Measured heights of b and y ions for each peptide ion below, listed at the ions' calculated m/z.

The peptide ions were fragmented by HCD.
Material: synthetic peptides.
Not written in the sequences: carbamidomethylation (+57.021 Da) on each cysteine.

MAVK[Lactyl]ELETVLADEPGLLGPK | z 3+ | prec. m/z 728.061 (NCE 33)
147.113 9 y1
203.085 10 b2
244.166 39 y2
301.187 39 y3
341.218 21 y7^2+
414.271 19 y4
487.747 8 b8^2+
502.269 12 b4
527.355 3 y5
584.377 9 y6
631.312 21 b5
681.429 100 y7
744.396 18 b6
810.472 20 y8
873.439 16 b7
925.499 68 y9
974.486 18 b8
996.536 77 y10
1073.555 3 b9
1109.620 34 y11

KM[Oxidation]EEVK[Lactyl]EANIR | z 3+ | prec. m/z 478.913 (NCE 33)
175.119 23 y1
276.138 6 b2
288.203 10 y2
401.725 6 y6^2+
402.246 16 y3
405.180 5 b3
417.207 1 b6^2+
451.259 1 y7^2+
473.283 63 y4
534.223 15 b4
602.326 100 y5
633.291 21 b5
802.442 22 y6
833.407 4 b6
901.510 1 y7
962.450 1 b7

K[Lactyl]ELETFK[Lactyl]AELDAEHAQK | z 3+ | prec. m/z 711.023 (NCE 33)
147.113 67 y1
275.171 15 y2
330.166 75 b2
346.208 19 y3
443.250 35 b3
483.267 41 y4
510.766 19 b7^2+
572.293 31 b4
683.347 34 y6
798.374 67 y7
820.409 55 b6
893.431 23 b14^2+
911.458 48 y8
1040.501 58 y9
1111.538 100 y10
1311.654 26 y11

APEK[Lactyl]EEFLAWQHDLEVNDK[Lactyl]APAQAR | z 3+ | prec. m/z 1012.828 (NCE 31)
169.097 32 b2
175.119 23 y1
246.156 9 y2
271.656 1 y5^2+
298.140 25 b3
374.215 5 y3
445.252 13 y4
498.256 24 b4
508.750 1 b8^2+
521.767 1 y9^2+
542.305 100 y5
544.269 1 b9^2+
571.302 7 y10^2+
613.342 38 y6
627.298 21 b5
637.309 1 b10^2+
701.338 1 b11^2+
756.341 17 b6
769.867 3 b12^2+
813.458 24 y7
818.408 27 y14^2+
827.381 22 b13^2+
882.437 20 y15^2+
883.923 11 b14^2+
903.409 6 b7
928.485 24 y8
948.444 28 b15^2+
975.477 13 y16^2+
997.978 5 b16^2+
1010.995 24 y17^2+
1016.494 18 b8
1042.528 50 y9
1055.000 5 b17^2+
1067.537 10 y18^2+
1087.531 16 b9
1112.513 2 b18^2+
1141.072 17 y19^2+
1141.596 66 y10
1205.593 12 y20^2+
1248.090 2 b20^2+
1270.114 24 y21^2+
1270.639 57 y11
1273.610 1 b10
1370.172 9 y22^2+
1383.723 26 y12
1401.668 6 b11
1434.694 8 y23^2+
1498.750 23 y13
1538.727 4 b12
1635.808 1 y14
1653.754 2 b13
1763.867 1 y15
1766.838 2 b14
1895.881 1 b15
1949.946 1 y16

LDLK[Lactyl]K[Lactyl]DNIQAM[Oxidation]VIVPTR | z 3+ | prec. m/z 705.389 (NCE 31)
175.119 76 y1
187.113 7 y3^2+
229.118 47 b2
276.167 44 y2
342.202 9 b3
342.724 4 y6^2+
373.219 97 y3
416.241 7 y7^2+
429.234 13 b6^2+
472.288 100 y4
486.256 4 b7^2+
515.789 3 y9^2+
542.318 41 b4
542.798 19 b8^2+
572.331 3 y10^2+
585.372 94 y5
606.827 7 b9^2+
642.346 40 b10^2+
684.440 39 y6
742.435 29 b5
765.398 6 b12^2+
831.476 36 y7
857.461 15 b6
871.474 8 b14^2+
902.513 44 y8
943.524 5 y15^2+
970.524 11 b16^2+
971.504 23 b7
1030.571 16 y9
1084.589 32 b8
1212.647 2 b9
1430.720 3 b11

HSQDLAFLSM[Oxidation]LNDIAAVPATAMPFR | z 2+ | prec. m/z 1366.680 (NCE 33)
175.119 7 y1
225.098 21 b2
322.187 1 y2
353.157 5 b3
419.240 13 y3
468.184 27 b4
550.281 8 y4
581.268 22 b5
621.318 7 y5
652.305 31 b6
722.365 5 y6
793.403 2 y7
799.373 24 b7
890.455 100 y8
912.457 17 b8
989.524 14 y9
999.489 6 b9
1060.561 15 y10
1131.598 22 y11
1146.525 2 b10
1244.682 24 y12
1259.609 2 b11
1359.709 10 y13
1373.652 1 b12
1473.752 14 y14
1488.679 3 b13
1586.836 11 y15
1601.763 2 b14
1672.800 2 b15
1733.871 2 y16
1743.837 3 b16
1820.903 6 y17
1842.906 3 b17
1933.987 1 y18

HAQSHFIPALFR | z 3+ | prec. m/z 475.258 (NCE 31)
175.119 100 y1
209.103 12 b2
281.130 38 b5^2+
322.187 71 y2
337.162 5 b3
354.664 29 b6^2+
411.206 19 b7^2+
435.271 27 y3
495.251 7 b9^2+
506.309 10 y4
544.306 6 y9^2+
561.253 32 b5
603.361 61 y5
643.854 1 y11^2+
708.321 12 b6
716.445 25 y6
821.405 2 b7
863.514 7 y7